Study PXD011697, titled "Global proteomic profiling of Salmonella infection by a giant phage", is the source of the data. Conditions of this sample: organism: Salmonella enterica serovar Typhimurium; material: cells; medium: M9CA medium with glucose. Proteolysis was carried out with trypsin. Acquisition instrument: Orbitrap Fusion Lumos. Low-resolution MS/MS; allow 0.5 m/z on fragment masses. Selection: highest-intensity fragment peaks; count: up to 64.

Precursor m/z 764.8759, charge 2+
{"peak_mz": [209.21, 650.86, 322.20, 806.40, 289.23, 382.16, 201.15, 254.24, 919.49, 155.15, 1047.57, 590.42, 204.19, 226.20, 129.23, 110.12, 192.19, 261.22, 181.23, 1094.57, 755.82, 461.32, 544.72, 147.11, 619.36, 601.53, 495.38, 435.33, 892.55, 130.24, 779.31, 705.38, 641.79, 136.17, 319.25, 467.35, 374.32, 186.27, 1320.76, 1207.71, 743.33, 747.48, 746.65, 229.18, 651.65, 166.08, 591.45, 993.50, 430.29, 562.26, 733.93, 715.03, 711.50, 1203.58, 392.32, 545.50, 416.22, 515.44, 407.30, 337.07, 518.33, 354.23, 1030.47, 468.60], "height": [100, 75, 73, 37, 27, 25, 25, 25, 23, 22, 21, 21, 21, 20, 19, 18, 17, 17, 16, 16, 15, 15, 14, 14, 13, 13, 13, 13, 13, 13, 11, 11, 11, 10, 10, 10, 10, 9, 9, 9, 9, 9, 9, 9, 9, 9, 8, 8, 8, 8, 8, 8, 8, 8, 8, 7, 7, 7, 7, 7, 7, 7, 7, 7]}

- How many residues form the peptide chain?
  The peptide has 14 residues.

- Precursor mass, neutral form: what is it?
  Take the m/z, subtract 1.00728, multiply what remains by 2, and you get 1527.737 Da.

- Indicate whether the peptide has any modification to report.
  Yes, list carbamidomethylation on C8.

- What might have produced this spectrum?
  AHLLTTLC[Carbamidomethyl]GDENGK
Est. probability: 0.99

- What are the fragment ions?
    110.12 imm H
  129.23 y1-H2O
  147.11 y1
  181.23 a2
  186.27 y2-H2O
  204.19 y2
  209.21 b2
  322.20 b3
  407.30 a4
  430.29 y4-NH3
  435.33 b4
  518.33 b5-H2O
  562.26 y5
  619.36 y6
  755.82 parent-H2O++
  779.31 y7
  892.55 b8-H2O or y8
  993.50 y9
  1094.57 y10
  1207.71 y11
  1320.76 y12

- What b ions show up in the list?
  b2, b3 and b4.